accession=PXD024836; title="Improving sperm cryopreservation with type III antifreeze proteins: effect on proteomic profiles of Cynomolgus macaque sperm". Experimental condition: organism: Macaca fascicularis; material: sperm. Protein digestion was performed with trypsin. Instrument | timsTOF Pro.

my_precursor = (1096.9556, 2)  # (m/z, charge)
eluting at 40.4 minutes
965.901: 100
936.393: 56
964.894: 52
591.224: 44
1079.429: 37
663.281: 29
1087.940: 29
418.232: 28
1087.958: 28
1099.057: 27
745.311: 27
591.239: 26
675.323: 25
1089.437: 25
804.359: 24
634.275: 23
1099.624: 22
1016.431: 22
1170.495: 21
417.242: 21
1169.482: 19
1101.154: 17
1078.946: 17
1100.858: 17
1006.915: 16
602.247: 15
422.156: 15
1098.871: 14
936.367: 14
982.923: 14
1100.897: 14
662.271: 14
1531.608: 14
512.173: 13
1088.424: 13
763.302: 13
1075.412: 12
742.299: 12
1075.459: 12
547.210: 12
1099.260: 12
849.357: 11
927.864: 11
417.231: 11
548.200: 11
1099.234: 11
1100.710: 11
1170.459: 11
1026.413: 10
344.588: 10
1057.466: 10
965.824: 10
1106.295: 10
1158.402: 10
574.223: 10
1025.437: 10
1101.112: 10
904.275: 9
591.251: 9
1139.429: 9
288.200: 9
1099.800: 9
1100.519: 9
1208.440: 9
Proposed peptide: YTGPGDATNFDSYEEEEIR
Posterior probability: 99%
Modified residues: none | Elemental formula: C94H133N23O38 | Monoisotopic mass: 2191.9182 Da | Mass error: -9.8 ppm | Intensity explained: 31% | Precursor neutral mass: 2191.897 Da | Residues the ladder does not order: Y1-T2, P4-D6, T8-F10, D11-Y13, I18-R19
Peak assignments: 288.200: y2+; 417.242: y3+; 591.239: b6+; 634.275: a7+; 662.271: b7+; 675.323: y5+; 745.311: b8-H2O+; 804.359: y6+; 927.864: y16-NH3++; 936.393: y16++; 964.894: y17++; 1006.915: y18-NH3++; 1087.958: prec-H2O++; 1169.482: y9+; 1170.495: y9+ iso1